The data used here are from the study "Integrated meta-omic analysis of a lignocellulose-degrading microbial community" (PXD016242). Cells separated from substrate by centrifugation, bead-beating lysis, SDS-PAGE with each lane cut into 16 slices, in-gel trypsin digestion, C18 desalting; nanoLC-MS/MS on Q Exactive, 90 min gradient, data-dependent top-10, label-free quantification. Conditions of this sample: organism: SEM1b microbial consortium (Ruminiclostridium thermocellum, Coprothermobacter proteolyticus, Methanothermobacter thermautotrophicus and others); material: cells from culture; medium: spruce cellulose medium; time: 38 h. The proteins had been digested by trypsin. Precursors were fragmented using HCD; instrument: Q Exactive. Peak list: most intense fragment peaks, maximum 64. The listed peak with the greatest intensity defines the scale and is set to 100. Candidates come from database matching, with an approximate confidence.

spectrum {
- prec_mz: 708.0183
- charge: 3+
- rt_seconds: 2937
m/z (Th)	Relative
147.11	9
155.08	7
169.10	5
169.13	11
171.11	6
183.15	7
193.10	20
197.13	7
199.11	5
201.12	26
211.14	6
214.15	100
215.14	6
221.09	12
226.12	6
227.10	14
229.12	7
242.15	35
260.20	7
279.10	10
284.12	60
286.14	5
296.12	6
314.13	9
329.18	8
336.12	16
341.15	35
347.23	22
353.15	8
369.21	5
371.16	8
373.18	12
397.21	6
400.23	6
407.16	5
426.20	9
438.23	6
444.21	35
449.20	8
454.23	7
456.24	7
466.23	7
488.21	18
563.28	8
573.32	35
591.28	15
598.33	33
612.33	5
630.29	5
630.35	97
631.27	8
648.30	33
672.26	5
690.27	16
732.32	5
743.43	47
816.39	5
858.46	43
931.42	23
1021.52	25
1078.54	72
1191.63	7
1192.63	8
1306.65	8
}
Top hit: (+57.02)-AISDFGPADIGYDIGPESIK [leaning, 70%]
Precursor neutral mass: 2121.033 Da
Peak annotations:
147.11 → y1
155.08 → GP internal
169.10 → PA internal
171.11 → IG internal
193.10 → GY-CO internal
199.11 → PE-CO internal
201.12 → IS internal
214.15 → a2
221.09 → GY internal
226.12 → GPA internal
227.10 → PE internal
229.12 → DI internal
242.15 → b2
260.20 → y2
279.10 → YD internal
284.12 → PAD internal
286.14 → DIG internal
296.12 → PES-H2O internal
314.13 → PES internal
329.18 → b3
336.12 → GYD internal
341.15 → GPAD internal
347.23 → y3
371.16 → GPES internal
397.21 → PADI internal
407.16 → SDFG internal
426.20 → b4-H2O
444.21 → b4
449.20 → DIGY internal
454.23 → PADIG internal
563.28 → a5
573.32 → y5
591.28 → b5
612.33 → y6-H2O
630.29 → b6-H2O
630.35 → y6
648.30 → b6
743.43 → y7
816.39 → b8
858.46 → y8
931.42 → b9
1021.52 → y9
1078.54 → y10
1191.63 → y11
1192.63 → y11 iso1
1306.65 → y12